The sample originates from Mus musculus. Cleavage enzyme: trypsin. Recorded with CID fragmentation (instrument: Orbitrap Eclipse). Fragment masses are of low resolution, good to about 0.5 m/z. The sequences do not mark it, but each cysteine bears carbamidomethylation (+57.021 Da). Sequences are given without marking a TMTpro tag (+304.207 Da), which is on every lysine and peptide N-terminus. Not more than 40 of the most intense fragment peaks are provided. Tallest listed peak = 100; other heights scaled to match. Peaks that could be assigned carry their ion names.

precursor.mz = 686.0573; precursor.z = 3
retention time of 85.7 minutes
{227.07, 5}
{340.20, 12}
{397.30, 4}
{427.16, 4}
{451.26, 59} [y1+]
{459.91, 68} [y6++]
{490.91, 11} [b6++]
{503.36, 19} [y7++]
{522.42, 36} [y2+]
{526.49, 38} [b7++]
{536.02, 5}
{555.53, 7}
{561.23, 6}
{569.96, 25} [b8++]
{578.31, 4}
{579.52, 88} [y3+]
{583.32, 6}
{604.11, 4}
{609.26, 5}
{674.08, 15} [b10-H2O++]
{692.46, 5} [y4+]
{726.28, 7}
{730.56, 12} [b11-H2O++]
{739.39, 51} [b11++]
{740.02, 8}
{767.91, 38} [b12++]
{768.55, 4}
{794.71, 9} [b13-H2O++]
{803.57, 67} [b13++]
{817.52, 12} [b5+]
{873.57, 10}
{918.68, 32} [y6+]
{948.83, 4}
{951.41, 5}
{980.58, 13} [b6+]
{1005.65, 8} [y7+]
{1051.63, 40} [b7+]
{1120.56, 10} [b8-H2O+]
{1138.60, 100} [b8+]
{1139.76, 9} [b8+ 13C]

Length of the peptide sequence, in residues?
It contains 14 residues.

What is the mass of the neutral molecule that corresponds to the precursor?
Mass (neutral) 2055.150 Da, computed as (m/z − 1.00728) × 3.

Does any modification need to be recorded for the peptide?
Negative.

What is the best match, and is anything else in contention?
1) LVADNYASPELGAK: 99%

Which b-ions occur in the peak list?
b5, b6, b7, b8, b11, b12 and b13.